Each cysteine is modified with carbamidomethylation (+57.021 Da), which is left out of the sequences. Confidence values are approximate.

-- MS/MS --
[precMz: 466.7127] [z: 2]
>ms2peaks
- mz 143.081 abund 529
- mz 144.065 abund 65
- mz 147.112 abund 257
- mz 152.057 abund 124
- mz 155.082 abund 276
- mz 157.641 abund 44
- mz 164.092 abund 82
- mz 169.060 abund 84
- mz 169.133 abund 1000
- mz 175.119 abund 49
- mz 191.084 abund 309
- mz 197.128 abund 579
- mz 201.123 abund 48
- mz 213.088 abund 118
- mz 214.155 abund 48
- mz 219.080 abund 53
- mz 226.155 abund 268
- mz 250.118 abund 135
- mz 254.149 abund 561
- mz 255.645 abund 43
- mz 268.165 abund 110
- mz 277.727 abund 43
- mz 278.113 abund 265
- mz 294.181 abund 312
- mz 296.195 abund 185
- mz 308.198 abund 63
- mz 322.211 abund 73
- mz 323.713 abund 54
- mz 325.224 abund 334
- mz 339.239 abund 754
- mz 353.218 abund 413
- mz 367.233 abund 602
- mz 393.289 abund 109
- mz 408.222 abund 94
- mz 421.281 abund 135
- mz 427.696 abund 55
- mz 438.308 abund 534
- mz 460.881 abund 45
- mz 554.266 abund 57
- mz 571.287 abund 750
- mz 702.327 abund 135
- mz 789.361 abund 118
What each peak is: 147.11 = y1, 294.18 = y2, 408.22 = y3, 571.29 = y4, 702.33 = y5, 789.36 = y6, 144.07 = b1, 213.09 = b2-18
First choice: [Acetyl]-TSMYNFK [99%]
Modifications: acetylation on the N-terminus
Cleavages seen: 6 of 6
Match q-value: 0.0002
From protein: Nucleolar GTP-binding protein 1 (nog-1, O44411)
Taxon: Caenorhabditis elegans

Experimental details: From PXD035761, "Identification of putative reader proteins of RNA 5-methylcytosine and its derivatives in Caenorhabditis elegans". Sample: Caenorhabditis elegans. Experimental condition: material: whole worm lysate, RNA bait pulldown; time: gravid adult; medium: NGM plates with E. coli HB101. Digest: trypsin. The measurements were made on Q Exactive. Peaks come from MaxQuant's processed lists, in which most multiply charged fragments are given as 1+.